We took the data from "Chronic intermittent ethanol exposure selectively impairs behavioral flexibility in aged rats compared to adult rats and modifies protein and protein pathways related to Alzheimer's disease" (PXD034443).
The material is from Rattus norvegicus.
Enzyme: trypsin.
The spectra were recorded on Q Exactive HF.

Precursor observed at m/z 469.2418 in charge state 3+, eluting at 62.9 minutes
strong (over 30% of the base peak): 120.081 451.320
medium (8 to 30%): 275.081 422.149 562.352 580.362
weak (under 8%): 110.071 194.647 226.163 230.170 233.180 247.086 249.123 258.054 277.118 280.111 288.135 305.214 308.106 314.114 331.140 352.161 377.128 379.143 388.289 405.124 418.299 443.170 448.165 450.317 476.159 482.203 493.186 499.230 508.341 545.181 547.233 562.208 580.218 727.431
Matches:
1. NC[Carbamidomethyl]FASVFEK[TMTpro] (confidence 0.99)
Modifications: carbamidomethylation on C2 and a TMTpro tag on K9
Chemical formula: C57[13C]7H97N13[15N]2O18S
Bond coverage: 7 of 8
Measured neutral mass: 1404.704 Da
Assigned peaks:
| m/z | ion |
|---|---|
| 120.081 | imm. F |
| 226.163 | y1^2+ |
| 247.086 | a2 |
| 249.123 | internal FE-CO |
| 258.054 | b2-NH3 |
| 275.081 | b2 |
| 277.118 | internal FE |
| 280.111 | internal C[Carbamidomethyl]F-CO |
| 305.214 | tag ion |
| 308.106 | internal C[Carbamidomethyl]F |
| 379.143 | internal C[Carbamidomethyl]FA |
| 405.124 | b3-NH3 |
| 422.149 | b3 |
| 451.320 | y1 |
| 476.159 | b4-NH3 |
| 493.186 | b4 |
| 562.208 | b5-H2O |
| 562.352 | y2-H2O |
| 580.218 | b5 |
| 580.362 | y2 |
| 727.431 | y3 |